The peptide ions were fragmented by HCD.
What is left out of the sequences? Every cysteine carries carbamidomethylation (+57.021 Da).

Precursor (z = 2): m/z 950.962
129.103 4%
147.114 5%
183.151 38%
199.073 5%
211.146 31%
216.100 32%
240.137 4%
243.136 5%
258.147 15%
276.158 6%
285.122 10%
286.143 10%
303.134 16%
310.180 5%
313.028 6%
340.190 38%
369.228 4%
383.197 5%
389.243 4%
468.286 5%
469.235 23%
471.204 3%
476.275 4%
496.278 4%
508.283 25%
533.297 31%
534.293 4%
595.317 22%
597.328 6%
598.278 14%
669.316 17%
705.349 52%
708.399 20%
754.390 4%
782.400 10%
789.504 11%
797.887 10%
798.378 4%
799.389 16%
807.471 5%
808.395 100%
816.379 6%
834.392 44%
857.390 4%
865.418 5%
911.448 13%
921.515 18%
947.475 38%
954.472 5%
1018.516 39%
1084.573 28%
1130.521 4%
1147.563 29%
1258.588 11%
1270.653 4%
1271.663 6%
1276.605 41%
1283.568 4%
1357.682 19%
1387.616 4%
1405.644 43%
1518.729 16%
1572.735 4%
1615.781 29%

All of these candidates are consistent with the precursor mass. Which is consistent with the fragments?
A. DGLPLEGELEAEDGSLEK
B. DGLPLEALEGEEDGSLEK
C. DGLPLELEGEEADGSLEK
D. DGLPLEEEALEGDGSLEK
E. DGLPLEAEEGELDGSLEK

Answer: D, DGLPLEEEALEGDGSLEK. Matched b and y ions: 13 for A, 13 for B, 13 for C, 18 for D and 14 for E.

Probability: 99%
Ions assigned:
129.103  y1-H2O
147.114  y1
183.151  int. LP-CO
211.146  int. LP
243.136  int. LE
258.147  a3
276.158  y2
286.143  b3
340.190  int. PLE
383.197  b4
389.243  y3
468.286  a5
469.235  int. PLEE
476.275  y4
496.278  b5
533.297  y5
598.278  int. PLEEE
669.316  int. PLEEEA
705.349  y7
799.389  y15-H2O(2+)
808.395  y15(2+)
816.379  y8-H2O
834.392  y8
947.475  y9
1018.516  y10
1130.521  y11-NH3
1147.563  y11
1258.588  y12-H2O
1276.605  y12
1405.644  y13
1518.729  y14
1615.781  y15